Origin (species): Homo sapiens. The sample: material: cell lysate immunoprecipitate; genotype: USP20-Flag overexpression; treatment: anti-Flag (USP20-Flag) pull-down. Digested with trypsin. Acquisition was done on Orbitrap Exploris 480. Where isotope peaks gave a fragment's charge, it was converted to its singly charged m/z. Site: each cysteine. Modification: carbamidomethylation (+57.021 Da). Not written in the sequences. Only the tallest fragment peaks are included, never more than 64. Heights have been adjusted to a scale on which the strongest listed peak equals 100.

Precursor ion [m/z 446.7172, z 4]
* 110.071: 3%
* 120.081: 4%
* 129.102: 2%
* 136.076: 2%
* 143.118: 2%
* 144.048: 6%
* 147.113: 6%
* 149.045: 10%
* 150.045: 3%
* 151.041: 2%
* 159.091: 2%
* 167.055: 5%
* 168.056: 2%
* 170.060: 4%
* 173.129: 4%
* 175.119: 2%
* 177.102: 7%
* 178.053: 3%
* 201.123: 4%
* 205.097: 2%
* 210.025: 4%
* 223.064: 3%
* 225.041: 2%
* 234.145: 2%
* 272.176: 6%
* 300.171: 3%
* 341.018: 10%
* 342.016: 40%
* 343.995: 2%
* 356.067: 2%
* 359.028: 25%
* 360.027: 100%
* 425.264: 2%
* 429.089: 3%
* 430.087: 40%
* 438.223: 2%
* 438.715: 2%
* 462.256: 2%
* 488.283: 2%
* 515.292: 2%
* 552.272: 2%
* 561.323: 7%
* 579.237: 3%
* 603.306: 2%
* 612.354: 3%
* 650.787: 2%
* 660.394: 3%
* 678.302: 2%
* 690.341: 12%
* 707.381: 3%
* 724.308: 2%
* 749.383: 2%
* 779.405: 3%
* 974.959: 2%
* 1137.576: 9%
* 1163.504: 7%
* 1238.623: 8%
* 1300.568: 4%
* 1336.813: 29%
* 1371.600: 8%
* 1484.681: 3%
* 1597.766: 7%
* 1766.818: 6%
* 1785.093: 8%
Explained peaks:
175.119,y1 +R
1163.504,y9
1300.568,y10 +H
650.787,y10++
1371.600,y11 +A
1484.681,y12 +L
1597.766,y13 +L
300.171,b2 +WL
272.176,a2
110.071,Imm-H
159.091,Imm-W
Possible sequences:
  WLLAHCGRPQTECR (0.90)
Modified residues: only the fixed ones | Calculated monoisotopic mass: 1782.8406 Da | Explained intensity: 10% | From protein: DNA-dependent protein kinase catalytic subunit (PRKDC, P78527) | Organism: Homo sapiens